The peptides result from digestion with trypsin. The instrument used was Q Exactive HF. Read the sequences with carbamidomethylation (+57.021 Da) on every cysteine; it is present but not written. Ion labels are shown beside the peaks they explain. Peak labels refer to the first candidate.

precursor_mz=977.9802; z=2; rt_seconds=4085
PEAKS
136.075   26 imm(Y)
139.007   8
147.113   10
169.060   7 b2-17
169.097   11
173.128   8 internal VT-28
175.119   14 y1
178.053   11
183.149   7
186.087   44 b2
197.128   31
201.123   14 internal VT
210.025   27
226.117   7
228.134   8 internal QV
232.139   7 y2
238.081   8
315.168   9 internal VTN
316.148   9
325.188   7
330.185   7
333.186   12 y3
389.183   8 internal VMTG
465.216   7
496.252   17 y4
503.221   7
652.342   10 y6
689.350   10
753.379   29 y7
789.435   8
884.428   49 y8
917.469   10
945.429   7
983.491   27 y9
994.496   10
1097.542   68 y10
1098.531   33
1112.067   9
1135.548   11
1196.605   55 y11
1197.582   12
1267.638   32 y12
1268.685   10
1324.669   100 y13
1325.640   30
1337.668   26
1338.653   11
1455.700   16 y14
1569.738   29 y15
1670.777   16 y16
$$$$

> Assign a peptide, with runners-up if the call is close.
GQVTNMGAVNVMTGVYTGR
Confidence: high
Also possible: none found

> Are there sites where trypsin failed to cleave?
None were missed.

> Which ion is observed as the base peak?
m/z 1324.669 is identified as y13, representing the last 13 residues (GAVNVMTGVYTGR), charge 1+.

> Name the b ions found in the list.
b2.

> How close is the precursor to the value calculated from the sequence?
Theoretical m/z = 977.9773, thus error = +3.0 ppm.